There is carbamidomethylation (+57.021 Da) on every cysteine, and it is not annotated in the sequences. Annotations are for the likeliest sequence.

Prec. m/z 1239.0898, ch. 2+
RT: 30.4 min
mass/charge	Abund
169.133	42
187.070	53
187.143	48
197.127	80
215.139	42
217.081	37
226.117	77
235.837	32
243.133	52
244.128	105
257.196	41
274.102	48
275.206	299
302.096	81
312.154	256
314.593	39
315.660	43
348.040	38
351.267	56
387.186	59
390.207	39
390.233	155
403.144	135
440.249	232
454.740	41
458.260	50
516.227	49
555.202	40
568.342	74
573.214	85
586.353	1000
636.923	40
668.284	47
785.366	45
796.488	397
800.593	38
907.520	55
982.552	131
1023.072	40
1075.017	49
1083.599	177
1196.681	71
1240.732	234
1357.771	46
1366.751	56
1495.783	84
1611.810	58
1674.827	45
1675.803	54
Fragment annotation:
275.206,y2
390.233,y3
586.353,y5
796.488,y7
982.552,y9
1083.599,y10
1196.681,y11
1674.827,y15
215.139,b2
387.186,b4
516.227,b5
257.196,y2-H2O
568.342,y5-H2O
907.520,y8-H2O
1366.751,y13-CH4SO
1495.783,y14-CH4SO
197.127,b2-H2O
312.154,b3-H2O
785.366,b8-H2O
187.143,a2
187.070,int. GE
217.081,int. TD
244.128,int. DK
274.102,int. TDG
302.096,int. DGE
403.144,int. TDGE
440.249,int. PVDK
Sequence: ITDGESTVDESM(ox)ITGEPIPVDKK (99%)
PTMs: oxidation on M12 | Chemical formula: C104H173N25O42S | Calculated monoisotopic mass: 2476.1891 Da | Precursor mass error: -9.7 ppm | Cleavages seen: 11 of 22 | Source protein: Heavy metal translocating P-type ATPase (Fjoh_3074, A5FFC0) | Residues: 372-394 | Organism: Flavobacterium johnsoniae | Neutral mass: 2476.165 Da | Order taken from the database: I1-T2, D3-G4, S6-V8, D9-M12, G15-E16, P17-I18, P19-V20

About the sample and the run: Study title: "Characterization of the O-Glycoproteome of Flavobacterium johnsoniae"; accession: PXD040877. Material from Flavobacterium johnsoniae UW101 was analysed. Experimental condition: strain: UW101; material: soluble fraction; extract: SDS-PAGE gel bands, trypsin digest. The digesting enzyme was trypsin. MS instrument: Orbitrap Fusion Lumos.